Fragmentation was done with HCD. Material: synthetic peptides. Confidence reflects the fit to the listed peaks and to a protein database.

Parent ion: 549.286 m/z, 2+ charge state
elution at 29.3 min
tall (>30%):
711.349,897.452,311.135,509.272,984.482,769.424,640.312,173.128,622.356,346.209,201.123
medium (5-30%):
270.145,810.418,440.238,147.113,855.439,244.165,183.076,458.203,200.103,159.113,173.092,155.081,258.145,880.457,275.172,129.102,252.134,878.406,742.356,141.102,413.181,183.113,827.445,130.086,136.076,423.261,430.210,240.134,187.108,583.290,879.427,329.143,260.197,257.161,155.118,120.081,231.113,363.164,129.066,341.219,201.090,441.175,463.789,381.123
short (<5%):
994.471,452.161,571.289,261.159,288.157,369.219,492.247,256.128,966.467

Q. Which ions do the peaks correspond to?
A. y1+ 147.113; y2+ 260.197; y3+ 423.261; y4+ 583.290; y5+ 640.312; y6+ 711.349; y7+ 810.418; y8+ 897.452; y9+ 984.482; b2+ 201.123; b3+ 288.157; y1-H2O+ 129.102; y1-NH3+ 130.086; y9-H2O+ 966.467; b2-H2O+ 183.113; b3-H2O+ 270.145; a2+ 173.128; internal AG 129.066; internal SV-CO 159.113; internal SV 187.108; internal SVA-H2O 240.134; internal SVA 258.145; internal GC[Carbamidomethyl]Y 381.123; internal AGC[Carbamidomethyl]Y 452.161; Imm-Y 136.076

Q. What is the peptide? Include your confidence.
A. LSSVAGC[Carbamidomethyl]YLK
Posterior probability: 0.99

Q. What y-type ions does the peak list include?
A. y1, y2, y3, y4, y5, y6, y7, y8 and y9.

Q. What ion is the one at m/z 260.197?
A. The m/z 260.197 peak is y2+, meaning the last 2 residues (LK), charge 1+.

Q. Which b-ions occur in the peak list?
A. b2 and b3.